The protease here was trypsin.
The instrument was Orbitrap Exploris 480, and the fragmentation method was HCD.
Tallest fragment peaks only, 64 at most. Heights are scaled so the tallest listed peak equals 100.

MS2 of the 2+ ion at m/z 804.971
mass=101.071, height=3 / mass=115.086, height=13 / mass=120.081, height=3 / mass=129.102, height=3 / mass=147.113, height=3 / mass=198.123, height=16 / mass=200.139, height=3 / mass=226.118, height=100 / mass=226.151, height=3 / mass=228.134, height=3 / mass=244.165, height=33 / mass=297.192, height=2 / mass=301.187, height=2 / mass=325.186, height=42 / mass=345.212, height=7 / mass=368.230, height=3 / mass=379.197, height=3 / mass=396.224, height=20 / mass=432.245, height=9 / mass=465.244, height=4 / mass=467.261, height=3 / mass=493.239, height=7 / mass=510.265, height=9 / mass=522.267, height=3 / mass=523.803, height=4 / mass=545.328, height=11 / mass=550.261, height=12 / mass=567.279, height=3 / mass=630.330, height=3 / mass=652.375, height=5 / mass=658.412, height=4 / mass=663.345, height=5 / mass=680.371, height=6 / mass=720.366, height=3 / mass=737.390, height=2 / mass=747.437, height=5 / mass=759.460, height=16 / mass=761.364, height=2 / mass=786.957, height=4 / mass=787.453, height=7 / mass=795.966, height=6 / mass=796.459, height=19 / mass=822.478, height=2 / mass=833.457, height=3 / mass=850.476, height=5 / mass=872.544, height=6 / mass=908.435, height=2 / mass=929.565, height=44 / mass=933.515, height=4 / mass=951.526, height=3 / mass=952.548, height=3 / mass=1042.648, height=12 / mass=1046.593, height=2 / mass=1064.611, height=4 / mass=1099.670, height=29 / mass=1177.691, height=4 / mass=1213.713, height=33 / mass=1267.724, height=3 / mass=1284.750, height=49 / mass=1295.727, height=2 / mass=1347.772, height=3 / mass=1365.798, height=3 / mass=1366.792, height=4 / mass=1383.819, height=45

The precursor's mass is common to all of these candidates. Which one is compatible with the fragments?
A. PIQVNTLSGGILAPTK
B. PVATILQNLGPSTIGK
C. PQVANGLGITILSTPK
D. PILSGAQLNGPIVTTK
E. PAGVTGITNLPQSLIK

Which one? C, PQVANGLGITILSTPK.

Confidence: 99%
Fragment assignments:
Imm-Q 101.071
y1-H2O 129.102
y1 147.113
a2 198.123
int(QV-CO) 200.139
b2 226.118
int(QV) 228.134
y2 244.165
a3 297.192
b3 325.186
y3 345.212
a4 368.230
b4-NH3 379.197
b4 396.224
y4 432.245
b5-NH3 493.239
b5 510.265
y5 545.328
b6-NH3 550.261
a7 652.375
y6 658.412
b7-NH3 663.345
b7 680.371
b8-NH3 720.366
b8 737.390
y15-H2O^2 747.437
y7 759.460
prec-H2O^2 795.966
prec-NH3^2 796.459
a9 822.478
b9-NH3 833.457
b9 850.476
y8 872.544
y9 929.565
b10-H2O 933.515
b10 951.526
y10 1042.648
b11-H2O 1046.593
b11 1064.611
y11 1099.670
b12 1177.691
y12 1213.713
y13-NH3 1267.724
y13 1284.750
b14-H2O 1347.772
y14-NH3 1366.792
y14 1383.819